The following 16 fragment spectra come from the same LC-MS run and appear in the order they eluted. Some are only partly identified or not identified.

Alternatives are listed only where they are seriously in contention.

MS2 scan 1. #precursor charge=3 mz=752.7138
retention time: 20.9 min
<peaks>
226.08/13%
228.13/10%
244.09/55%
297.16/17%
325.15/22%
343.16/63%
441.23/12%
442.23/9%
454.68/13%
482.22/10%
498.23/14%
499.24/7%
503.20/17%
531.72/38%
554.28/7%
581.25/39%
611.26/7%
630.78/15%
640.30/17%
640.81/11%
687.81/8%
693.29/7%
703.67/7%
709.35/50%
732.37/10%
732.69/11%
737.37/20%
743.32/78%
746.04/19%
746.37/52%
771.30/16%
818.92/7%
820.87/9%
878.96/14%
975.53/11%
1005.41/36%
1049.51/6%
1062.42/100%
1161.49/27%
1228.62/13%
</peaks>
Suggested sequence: RPEDNLRPEGDFERPTPTK at M+2 (85%); else something unlisted (15%)
Fragment matches:
- b7++, 441.23
- b4+, 498.23
- b9++, 554.28
- b11++, 640.30
- precursor-H2O+++, 746.04
- precursor-NH3+++, 746.37
- y15++, 878.96
- y8+, 975.53
- y18++, 1049.51

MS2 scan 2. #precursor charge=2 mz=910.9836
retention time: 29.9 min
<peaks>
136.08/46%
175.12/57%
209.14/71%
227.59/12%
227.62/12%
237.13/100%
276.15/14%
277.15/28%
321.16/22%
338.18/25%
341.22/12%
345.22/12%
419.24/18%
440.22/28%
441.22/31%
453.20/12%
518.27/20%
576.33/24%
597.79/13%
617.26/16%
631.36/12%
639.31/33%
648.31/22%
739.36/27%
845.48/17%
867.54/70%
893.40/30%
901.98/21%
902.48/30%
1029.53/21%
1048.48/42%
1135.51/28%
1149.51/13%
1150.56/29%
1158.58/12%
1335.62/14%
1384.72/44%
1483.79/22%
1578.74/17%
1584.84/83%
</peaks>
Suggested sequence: HVTVGQD(-18.01)GTVTIIGTQGR (25%); else HVTVGQDGT(-18.01)VTIIGTQGR (10%); else something unlisted (65%)
Fragment matches under the best match:
- y1+, 175.12
- a2+, 209.14
- b2+, 237.13
- b3+, 338.18
- b4-H2O+, 419.24
- y5+, 518.27
- precursor-H2O++, 901.98
- precursor-NH3++, 902.48
- y14+, 1384.72
- y15+, 1483.79
- y16+, 1584.84

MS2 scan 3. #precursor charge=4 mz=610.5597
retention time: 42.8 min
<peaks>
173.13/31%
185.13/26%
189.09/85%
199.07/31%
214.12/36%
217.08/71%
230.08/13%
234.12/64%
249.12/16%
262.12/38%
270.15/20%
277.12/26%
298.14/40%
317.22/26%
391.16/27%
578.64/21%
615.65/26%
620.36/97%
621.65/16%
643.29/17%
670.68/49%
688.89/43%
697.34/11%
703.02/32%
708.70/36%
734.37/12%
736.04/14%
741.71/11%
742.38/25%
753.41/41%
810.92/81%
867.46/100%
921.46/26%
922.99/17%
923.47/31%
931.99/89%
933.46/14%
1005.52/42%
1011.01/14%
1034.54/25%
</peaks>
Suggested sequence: none found

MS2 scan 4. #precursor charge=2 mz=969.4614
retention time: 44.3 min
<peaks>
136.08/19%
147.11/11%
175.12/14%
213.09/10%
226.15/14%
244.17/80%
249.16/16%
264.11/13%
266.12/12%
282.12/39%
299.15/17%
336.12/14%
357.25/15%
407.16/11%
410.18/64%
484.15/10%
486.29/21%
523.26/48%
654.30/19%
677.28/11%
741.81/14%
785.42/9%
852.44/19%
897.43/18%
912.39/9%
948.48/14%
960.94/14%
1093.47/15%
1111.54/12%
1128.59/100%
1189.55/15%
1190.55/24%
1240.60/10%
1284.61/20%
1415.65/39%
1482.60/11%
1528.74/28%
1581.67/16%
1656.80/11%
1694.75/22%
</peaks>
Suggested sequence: SGHQIMGN(-17.03)GEVMEEVLPK (70%); else something unlisted (30%)
Fragment matches:
- y1+, 147.11
- y2-H2O+, 226.15
- y2+, 244.17
- b3-H2O+, 264.11
- internal HQ, 266.12
- b3+, 282.12
- y3+, 357.25
- b4+, 410.18
- b5+, 523.26
- b6+, 654.30
- b13++, 677.28
- b14++, 741.81
- y16++, 897.43
- precursor-NH3++, 960.94
- b11+, 1093.47
- y12+, 1284.61
- y13+, 1415.65
- b14+, 1482.60
- y14+, 1528.74
- b15+, 1581.67
- y15+, 1656.80
- b16+, 1694.75

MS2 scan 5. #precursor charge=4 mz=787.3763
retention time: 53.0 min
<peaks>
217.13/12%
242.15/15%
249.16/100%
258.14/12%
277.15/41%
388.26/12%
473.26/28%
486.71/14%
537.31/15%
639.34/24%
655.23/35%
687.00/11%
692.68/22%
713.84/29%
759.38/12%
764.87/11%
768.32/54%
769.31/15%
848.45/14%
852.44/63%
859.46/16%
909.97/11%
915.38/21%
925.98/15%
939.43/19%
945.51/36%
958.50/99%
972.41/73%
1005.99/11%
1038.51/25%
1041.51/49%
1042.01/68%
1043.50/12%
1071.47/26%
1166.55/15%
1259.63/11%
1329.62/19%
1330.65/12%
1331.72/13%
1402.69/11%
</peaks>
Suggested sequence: S(+27.99)GHETDIFGVC(+57.02)PTEVVQHHESGDLVIQK (25%); else SGHET(+27.99)DIFGVC(+57.02)PTEVVQHHESGDLVIQK (10%); else something unlisted (65%)
Fragment matches under the best match:
- internal IQ, 242.15
- y2-NH3+, 258.14
- y3+, 388.26
- b9++, 486.71
- y17+++, 639.34
- b6+, 655.23
- y18+++, 692.68
- b7+, 768.32
- y15++, 859.46
- y16++, 909.97
- b8+, 915.38
- y17++, 958.50
- b9+, 972.41
- y18++, 1038.51
- b10+, 1071.47

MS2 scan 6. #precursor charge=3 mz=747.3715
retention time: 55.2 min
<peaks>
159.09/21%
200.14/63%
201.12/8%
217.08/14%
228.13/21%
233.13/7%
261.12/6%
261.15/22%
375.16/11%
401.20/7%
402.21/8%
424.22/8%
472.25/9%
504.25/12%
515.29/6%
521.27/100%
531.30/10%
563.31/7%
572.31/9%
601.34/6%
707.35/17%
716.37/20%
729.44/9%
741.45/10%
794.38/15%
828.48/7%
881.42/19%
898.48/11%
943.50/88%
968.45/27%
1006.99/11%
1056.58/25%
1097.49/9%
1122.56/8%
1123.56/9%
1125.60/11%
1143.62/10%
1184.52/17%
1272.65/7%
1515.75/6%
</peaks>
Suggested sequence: (+57.02)-GIFRPISDISESSSWPYNK (70%); else something unlisted (30%)
Fragment matches:
- imm(W), 159.09
- a2+, 200.14
- internal IS, 201.12
- internal SE, 217.08
- b2+, 228.13
- internal PY-CO, 233.13
- internal PY, 261.12
- y2+, 261.15
- internal PYN, 375.16
- y3+, 424.22
- b8++, 472.25
- y4-NH3+, 504.25
- y4+, 521.27
- b4+, 531.30
- b10-H2O++, 563.31
- b10++, 572.31
- y5+, 707.35
- b6+, 741.45
- y6+, 794.38
- y7+, 881.42
- b8+, 943.50
- y8+, 968.45
- y17++, 1006.99
- b9+, 1056.58
- y9+, 1097.49
- b10-H2O+, 1125.60
- b10+, 1143.62
- y10+, 1184.52
- b11+, 1272.65
- b14-H2O+, 1515.75

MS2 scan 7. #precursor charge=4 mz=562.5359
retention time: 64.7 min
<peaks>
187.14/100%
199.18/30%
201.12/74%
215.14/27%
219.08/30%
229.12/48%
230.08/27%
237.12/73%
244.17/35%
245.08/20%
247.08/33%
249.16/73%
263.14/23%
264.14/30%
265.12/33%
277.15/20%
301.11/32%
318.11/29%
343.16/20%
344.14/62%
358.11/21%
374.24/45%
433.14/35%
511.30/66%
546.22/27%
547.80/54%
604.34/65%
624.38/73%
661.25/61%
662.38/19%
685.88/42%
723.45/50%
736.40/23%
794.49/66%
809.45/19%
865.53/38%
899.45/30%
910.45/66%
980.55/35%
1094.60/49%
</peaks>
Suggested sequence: VEDMADLTYLNDAAVLHNLK at M+2 (99%)
Fragment matches:
- internal LT-CO, 187.14
- a2+, 201.12
- internal LT, 215.14
- internal DM-CO, 219.08
- b2+, 229.12
- internal ND, 230.08
- internal TY-CO, 237.12
- internal ED, 245.08
- internal DM, 247.08
- internal YL-CO, 249.16
- internal TY, 265.12
- internal YL, 277.15
- internal NDA, 301.11
- internal DMA, 318.11
- internal LND, 343.16
- b3+, 344.14
- y3+, 374.24
- internal DMAD, 433.14
- y4+, 511.30
- b5+, 546.22
- y10++, 547.80
- y11++, 604.34
- y5+, 624.38
- b6+, 661.25
- y12++, 685.88
- y6+, 723.45
- y13++, 736.40
- y7+, 794.49
- y8+, 865.53
- y9+, 980.55
- y10+, 1094.60

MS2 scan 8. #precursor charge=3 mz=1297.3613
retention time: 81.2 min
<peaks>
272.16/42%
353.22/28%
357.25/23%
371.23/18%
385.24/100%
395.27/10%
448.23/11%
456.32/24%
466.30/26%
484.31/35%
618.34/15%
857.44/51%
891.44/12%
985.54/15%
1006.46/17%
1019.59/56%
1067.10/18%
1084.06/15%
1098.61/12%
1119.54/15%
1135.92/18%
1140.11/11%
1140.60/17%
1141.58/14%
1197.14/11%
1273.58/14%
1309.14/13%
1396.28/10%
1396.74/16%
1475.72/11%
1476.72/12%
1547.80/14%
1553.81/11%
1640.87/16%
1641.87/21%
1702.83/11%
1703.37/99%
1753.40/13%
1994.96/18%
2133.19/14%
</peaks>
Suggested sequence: ASILVPSDVSESISEIEPIQIQNDLILKPAQAVEDK at M+1 (90%)
Fragment matches:
- b3+, 272.16
- a4+, 357.25
- b4+, 385.24
- a5+, 456.32
- b5-H2O+, 466.30
- b5+, 484.31
- y8+, 857.44
- y9+, 985.54
- y19++, 1067.10
- y10+, 1098.61
- y19+, 2133.19

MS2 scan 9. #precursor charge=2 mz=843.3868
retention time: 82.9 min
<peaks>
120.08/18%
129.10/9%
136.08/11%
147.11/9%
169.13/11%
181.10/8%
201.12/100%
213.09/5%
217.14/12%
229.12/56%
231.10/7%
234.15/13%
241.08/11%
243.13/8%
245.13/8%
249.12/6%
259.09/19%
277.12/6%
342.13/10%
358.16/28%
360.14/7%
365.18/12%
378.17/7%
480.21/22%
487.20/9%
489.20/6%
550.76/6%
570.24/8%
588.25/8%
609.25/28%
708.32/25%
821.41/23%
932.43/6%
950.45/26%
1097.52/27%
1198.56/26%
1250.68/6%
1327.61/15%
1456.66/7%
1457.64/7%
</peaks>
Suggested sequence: DLEETFELVEDMSK at M+1 (99%)
Fragment matches:
- imm(F), 120.08
- y1-H2O+, 129.10
- y1+, 147.11
- a2+, 201.12
- internal ET-H2O, 213.09
- b2+, 229.12
- internal ET, 231.10
- y2+, 234.15
- internal EE-H2O, 241.08
- internal LE, 243.13
- internal TF, 249.12
- internal EE, 259.09
- internal FE, 277.12
- internal EET-H2O, 342.13
- b3+, 358.16
- internal EET, 360.14
- y3+, 365.18
- internal ETF, 378.17
- y4+, 480.21
- b4+, 487.20
- b5-H2O+, 570.24
- b5+, 588.25
- y5+, 609.25
- y6+, 708.32
- y7+, 821.41
- y8-H2O+, 932.43
- y8+, 950.45
- y9+, 1097.52
- y10+, 1198.56
- y11+, 1327.61

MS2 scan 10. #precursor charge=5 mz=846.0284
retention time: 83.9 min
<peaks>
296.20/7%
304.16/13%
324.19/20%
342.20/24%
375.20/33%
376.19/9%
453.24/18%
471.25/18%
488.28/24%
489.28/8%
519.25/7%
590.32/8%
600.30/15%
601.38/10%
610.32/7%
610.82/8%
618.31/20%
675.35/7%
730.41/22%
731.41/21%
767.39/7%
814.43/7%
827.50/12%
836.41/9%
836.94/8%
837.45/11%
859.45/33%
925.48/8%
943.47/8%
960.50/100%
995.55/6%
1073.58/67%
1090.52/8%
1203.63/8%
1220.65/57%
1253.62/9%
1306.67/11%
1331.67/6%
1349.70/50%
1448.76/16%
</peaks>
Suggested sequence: VLSIEEPNIFVINYSPGPVDTDMFNTIVNTAQSDEVKK at M+2 (35%); else something unlisted (65%)
Fragment matches:
- b9+, 995.55
- y23++, 1253.62

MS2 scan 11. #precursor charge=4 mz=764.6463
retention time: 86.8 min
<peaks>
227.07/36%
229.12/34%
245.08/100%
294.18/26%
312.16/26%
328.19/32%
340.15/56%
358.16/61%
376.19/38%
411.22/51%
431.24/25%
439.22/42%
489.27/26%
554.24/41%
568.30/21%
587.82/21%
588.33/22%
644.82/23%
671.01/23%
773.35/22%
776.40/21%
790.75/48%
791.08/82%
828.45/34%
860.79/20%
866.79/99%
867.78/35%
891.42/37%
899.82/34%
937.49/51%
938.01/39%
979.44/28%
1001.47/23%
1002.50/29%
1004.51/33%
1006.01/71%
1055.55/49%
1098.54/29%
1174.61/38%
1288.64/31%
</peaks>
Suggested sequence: EDLVDIFIVHTVEEIQGLIDAHHHFK at M+1 (99%)
Fragment matches:
- b2-H2O+, 227.07
- internal DL, 229.12
- b2+, 245.08
- y2+, 294.18
- internal DLV, 328.19
- b3-H2O+, 340.15
- b3+, 358.16
- internal DIF, 376.19
- y3+, 431.24
- b4-H2O+, 439.22
- internal DIFI, 489.27
- b5-H2O+, 554.24
- y4+, 568.30
- y10++, 587.82
- y17+++, 671.01
- y6+, 776.40
- y20+++, 790.75
- y20+++ iso1, 791.08
- y21+++, 828.45
- y22+++, 866.79
- y7+, 891.42
- y23+++, 899.82
- y16++, 937.49
- y8+, 1004.51
- y17++, 1006.01
- y18++, 1055.55
- y10+, 1174.61

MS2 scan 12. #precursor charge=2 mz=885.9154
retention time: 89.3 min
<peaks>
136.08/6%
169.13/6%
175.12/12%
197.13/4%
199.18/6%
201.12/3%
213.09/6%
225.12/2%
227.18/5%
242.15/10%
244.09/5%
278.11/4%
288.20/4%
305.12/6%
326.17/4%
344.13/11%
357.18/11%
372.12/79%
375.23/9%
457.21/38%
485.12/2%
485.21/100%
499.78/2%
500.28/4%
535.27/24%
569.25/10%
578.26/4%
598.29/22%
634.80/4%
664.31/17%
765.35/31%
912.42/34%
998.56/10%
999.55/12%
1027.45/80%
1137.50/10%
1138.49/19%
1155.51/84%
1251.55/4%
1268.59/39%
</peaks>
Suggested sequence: C(+57.02)DLLLQDFTEC(+57.02)SLR at M+1 (99%)
Fragment matches:
- y1+, 175.12
- internal LL-CO, 199.18
- internal SL, 201.12
- internal LL, 227.18
- internal LQ, 242.15
- internal QD, 244.09
- y2+, 288.20
- internal LQD, 357.18
- y3+, 375.23
- y4+, 535.27
- y9-H2O++, 569.25
- y9++, 578.26
- y10++, 634.80
- y5+, 664.31
- y6+, 765.35
- y7+, 912.42
- y8+, 1027.45
- y9-H2O+, 1137.50
- y9-NH3+, 1138.49
- y9+, 1155.51
- y10+, 1268.59

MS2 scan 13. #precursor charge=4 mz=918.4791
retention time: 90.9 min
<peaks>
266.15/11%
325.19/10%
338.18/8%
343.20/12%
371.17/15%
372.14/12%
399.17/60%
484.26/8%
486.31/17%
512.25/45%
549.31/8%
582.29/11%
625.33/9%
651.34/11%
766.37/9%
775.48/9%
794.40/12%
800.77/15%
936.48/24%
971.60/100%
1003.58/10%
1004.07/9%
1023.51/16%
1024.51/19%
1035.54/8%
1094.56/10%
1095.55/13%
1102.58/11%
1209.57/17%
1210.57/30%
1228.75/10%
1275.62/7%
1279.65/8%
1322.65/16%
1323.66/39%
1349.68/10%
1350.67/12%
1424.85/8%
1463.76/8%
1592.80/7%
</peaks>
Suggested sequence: LQTIGEDFC(+57.02)GLDVNTPLGGEQPVSAVPVLLFNIR at M+2 (25%); else LQTIGEDFC(+57.02)GLDVN(+0.98)TPLGGEQPVSAVPVLLFNIR at M+1 (20%); else LQTIGEDFC(+57.02)GLDVNTPLGGEQ(+0.98)PVSAVPVLLFNIR at M+1 (15%); else something unlisted (40%)
Fragment matches under the best match:
- b3-H2O+, 325.19
- b3+, 343.20
- y8++, 486.31
- y4+, 549.31
- y6+, 775.48
- y8+, 971.60
- y19++, 1003.58
- y11+, 1228.75
- y13+, 1424.85

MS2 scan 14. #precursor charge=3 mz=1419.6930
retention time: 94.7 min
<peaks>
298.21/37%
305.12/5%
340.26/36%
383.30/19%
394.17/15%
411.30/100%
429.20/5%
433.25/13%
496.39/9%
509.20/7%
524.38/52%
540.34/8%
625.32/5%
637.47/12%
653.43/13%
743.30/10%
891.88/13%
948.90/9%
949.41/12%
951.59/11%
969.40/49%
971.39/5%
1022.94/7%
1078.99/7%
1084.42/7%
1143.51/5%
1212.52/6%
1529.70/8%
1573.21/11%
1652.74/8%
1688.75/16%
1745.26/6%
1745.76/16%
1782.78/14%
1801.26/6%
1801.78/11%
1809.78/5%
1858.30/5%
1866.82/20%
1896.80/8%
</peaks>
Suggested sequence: IILAIIENAC(+57.02)SSTVEEILELFNPC(+57.02)ALEKDPESFDSC(+57.02)K at M+2 (50%); else IILAIIENAC(+57.02)SSTVEEILELFN(+0.98)PC(+57.02)ALEKDPESFDSC(+57.02)K at M+1 (30%); else IILAIIEN(+0.98)AC(+57.02)SSTVEEILELFNPC(+57.02)ALEKDPESFDSC(+57.02)K at M+1 (5%)
Fragment matches under the best match:
- internal ILA, 298.21
- b3+, 340.26
- a4+, 383.30
- y3+, 394.17
- b4+, 411.30
- a5+, 496.39
- y4+, 509.20
- b5+, 524.38
- b6+, 637.47
- y6+, 743.30
- y15++, 891.88
- y16++, 948.90
- y16++ iso1, 949.41
- b9+, 951.59
- y8+, 969.40
- y18++, 1078.99
- y9+, 1084.42
- y19++, 1143.51
- y10+, 1212.52
- y28++, 1652.74
- y30++, 1745.26
- y30++ iso1, 1745.76
- y15+, 1782.78
- y31-NH3++, 1801.26
- y31++, 1809.78
- y16+, 1896.80

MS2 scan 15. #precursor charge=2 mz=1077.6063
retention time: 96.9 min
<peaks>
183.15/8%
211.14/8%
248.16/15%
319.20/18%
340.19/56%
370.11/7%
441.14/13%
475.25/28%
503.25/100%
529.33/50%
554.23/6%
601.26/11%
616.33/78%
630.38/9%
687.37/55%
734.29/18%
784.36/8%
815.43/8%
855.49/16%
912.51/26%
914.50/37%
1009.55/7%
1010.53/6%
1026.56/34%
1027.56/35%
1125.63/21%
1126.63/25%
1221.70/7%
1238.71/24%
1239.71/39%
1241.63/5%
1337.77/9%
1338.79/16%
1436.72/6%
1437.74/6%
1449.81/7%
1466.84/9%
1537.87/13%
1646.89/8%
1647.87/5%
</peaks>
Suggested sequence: LLNYLAQVLVN(+0.98)GPQTPLATK (65%); else LLNYLAQ(+0.98)VLVNGPQTPLATK (15%); else something unlisted (20%)
Fragment matches under the best match:
- y2+, 248.16
- y3+, 319.20
- y5+, 529.33
- y6+, 630.38
- y8+, 855.49
- y9+, 912.51
- y10-NH3+, 1010.53
- y10+, 1027.56
- y11+, 1126.63
- y12-H2O+, 1221.70
- y12+, 1239.71
- y13+, 1338.79
- y14-NH3+, 1449.81
- y14+, 1466.84
- y15+, 1537.87

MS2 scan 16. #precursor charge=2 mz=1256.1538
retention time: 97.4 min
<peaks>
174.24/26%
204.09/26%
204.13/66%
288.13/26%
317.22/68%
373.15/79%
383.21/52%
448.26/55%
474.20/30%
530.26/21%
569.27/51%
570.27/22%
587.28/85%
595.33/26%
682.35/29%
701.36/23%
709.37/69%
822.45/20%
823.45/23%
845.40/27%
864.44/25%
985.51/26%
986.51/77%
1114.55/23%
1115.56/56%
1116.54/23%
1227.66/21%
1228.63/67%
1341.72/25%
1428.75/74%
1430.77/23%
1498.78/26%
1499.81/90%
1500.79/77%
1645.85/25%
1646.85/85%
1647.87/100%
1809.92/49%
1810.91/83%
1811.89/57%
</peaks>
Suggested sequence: LTWADLYFASLLEYLNFMLGK at M+3 (99%)
Fragment matches:
- y2+, 204.13
- y3+, 317.22
- internal WAD, 373.15
- b3-H2O+, 383.21
- y4+, 448.26
- internal TWAD, 474.20
- b5-H2O+, 569.27
- b5+, 587.28
- y5+, 595.33
- b6-H2O+, 682.35
- y6+, 709.37
- y7+, 822.45
- y7+ iso1, 823.45
- b7-H2O+, 845.40
- y8+, 985.51
- y8+ iso1, 986.51
- y9+, 1114.55
- y9+ iso1, 1115.56
- y10+, 1227.66
- y13+, 1498.78
- y14+, 1645.85
- y14+ iso1, 1646.85
- y14+ iso2, 1647.87

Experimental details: Sample organism: Psylliodes chrysocephalus. The sample: material: whole body, adult females (pool of 4). Proteolysis: trypsin. Acquisition: HCD on Q Exactive.